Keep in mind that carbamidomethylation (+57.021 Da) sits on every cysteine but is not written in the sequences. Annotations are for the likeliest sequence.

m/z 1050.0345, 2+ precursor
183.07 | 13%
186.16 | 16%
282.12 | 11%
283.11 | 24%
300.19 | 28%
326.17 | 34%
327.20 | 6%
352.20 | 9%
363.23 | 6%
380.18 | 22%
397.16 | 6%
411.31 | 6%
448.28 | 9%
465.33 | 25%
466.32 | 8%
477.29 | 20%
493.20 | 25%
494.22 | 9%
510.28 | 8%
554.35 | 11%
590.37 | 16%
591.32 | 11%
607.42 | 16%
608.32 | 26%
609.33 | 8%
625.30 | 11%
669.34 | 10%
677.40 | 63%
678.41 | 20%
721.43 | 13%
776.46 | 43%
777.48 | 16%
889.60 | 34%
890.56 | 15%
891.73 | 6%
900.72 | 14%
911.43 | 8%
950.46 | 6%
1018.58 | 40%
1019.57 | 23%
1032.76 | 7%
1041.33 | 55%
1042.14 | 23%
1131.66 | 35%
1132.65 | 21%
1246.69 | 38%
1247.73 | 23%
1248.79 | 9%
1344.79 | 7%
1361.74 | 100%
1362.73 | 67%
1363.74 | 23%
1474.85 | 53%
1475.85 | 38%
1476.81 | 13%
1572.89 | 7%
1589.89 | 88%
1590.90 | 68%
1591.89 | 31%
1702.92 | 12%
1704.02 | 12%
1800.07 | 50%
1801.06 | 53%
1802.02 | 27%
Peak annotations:
b2	186.16
b3-H2O	282.12
b3-NH3	283.11
b3	300.19
y3	363.23
b4-NH3	380.18
b4	397.16
y4	477.29
b5-NH3	493.20
b5-NH3 13C	494.22
b5	510.28
y5	590.37
b6-H2O	607.42
b6-NH3	608.32
b6-NH3 13C	609.33
b6	625.30
y6	677.40
y6 13C	678.41
b7-NH3	721.43
y7	776.46
y7 13C	777.48
y8	889.60
y8 13C	890.56
y16^2	900.72
b9-H2O	950.46
y9	1018.58
y9 13C	1019.57
parent-H2O^2	1041.33
y10	1131.66
y10 13C	1132.65
y11	1246.69
y11 13C	1247.73
y12-NH3	1344.79
y12	1361.74
y12 13C	1362.73
y13	1474.85
y13 13C	1475.85
y14-NH3	1572.89
y14	1589.89
y14 13C	1590.90
y15	1702.92
y15 13C	1704.02
y16	1800.07
y16 13C	1801.06
Best hit: QGNPIDIDDLEIVSLNTSR
Posterior probability: 0.99
Alternative assignments: none close
Calculated mass: 2098.0542 Da; Precursor mass error: +0.1 ppm; Cleavages seen: 15 of 18; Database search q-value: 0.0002

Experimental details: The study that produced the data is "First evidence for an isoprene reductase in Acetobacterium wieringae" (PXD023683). Sample details: organism: enrichment culture (Acetobacterium wieringae and Comamonas sp.); material: cells; medium: H2/bicarbonate minimal medium; treatment: isoprene; time: 10 days. The protease used was trypsin. Acquired on Orbitrap Fusion Lumos with HCD. Fragments were measured at unit resolution, so match them within 0.5 m/z.